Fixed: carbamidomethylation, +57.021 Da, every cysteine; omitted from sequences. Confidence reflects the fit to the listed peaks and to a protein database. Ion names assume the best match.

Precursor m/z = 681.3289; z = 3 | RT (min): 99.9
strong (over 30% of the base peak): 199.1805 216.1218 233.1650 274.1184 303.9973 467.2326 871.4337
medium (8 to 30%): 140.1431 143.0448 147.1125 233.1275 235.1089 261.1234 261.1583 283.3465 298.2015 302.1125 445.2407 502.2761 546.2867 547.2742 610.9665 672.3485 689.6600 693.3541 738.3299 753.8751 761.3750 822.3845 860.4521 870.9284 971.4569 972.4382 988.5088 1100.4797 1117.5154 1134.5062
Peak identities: y1 (147.1125) | a2 (274.1184) | b2 (302.1125) | y4 (445.2407) | y5 (546.2867) | y12 2+ (672.3485) | y6 (693.3541) | y13 2+ (753.8751) | y15 2+ (870.9284) | y15 2+ isotope (871.4337) | y10 (1117.5154)
Best hit: DWSFYLLSHAEFTPNSK
P(correct): 0.99
Formula: C96H132N22O28; Bonds covered: 8 of 16; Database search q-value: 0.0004; Order not shown by the fragments: D1-W2, S3-F4, S8-E11, P14-S16

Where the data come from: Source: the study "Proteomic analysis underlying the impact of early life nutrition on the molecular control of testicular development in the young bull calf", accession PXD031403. The sample material stems from Bos taurus. Experimental condition: material: testes parenchyma. Digestion: trypsin. Spectra were recorded on Q Exactive using HCD fragmentation.